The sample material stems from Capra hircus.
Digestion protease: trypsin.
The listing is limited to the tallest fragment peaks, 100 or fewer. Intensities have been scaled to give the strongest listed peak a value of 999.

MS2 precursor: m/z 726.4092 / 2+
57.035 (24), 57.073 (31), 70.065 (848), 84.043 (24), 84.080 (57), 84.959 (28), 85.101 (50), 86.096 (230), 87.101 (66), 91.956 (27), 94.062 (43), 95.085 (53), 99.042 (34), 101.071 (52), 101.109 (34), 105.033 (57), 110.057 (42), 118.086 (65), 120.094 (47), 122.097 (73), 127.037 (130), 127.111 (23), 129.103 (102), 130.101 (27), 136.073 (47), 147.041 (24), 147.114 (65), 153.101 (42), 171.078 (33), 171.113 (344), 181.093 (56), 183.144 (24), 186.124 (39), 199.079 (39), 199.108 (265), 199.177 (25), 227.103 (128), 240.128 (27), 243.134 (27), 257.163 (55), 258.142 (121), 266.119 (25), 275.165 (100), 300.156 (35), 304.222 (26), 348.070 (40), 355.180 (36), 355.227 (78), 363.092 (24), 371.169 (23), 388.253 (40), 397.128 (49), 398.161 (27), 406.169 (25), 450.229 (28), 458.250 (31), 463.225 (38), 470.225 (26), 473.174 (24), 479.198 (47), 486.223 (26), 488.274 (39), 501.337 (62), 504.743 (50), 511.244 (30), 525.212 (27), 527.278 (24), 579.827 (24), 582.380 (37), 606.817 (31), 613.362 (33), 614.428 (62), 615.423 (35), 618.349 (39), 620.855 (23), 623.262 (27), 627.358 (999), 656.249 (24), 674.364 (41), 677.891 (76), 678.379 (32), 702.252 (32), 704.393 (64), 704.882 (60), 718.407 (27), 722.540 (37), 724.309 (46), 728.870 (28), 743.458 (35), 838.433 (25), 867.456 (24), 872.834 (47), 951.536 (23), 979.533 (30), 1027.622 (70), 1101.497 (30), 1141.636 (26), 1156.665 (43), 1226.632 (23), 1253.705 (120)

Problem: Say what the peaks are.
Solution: 70.065: immonium P | 84.080: immonium K-NH3 | 86.096: immonium L/I | 101.071: immonium Q | 101.109: immonium K | 129.103: y1-H2O | 147.114: y1 | 171.113: a2 | 199.108: b2 | 227.103: int. PE | 243.134: int. LE | 257.163: y2-H2O | 258.142: y2-NH3 | 388.253: y3 | 501.337: y4 | 614.428: y5 | 618.349: y11-H2O^2 | 627.358: y11^2 | 677.891: y12^2 | 743.458: y6 | 1027.622: y9 | 1156.665: y10 | 1253.705: y11

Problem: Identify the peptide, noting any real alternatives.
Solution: PTPEGNLEILLQK - 99%

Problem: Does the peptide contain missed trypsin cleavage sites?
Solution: None present.

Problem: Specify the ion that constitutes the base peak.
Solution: At m/z 627.358: y11^2, corresponding to the last 11 residues (PEGNLEILLQK), charge 2+.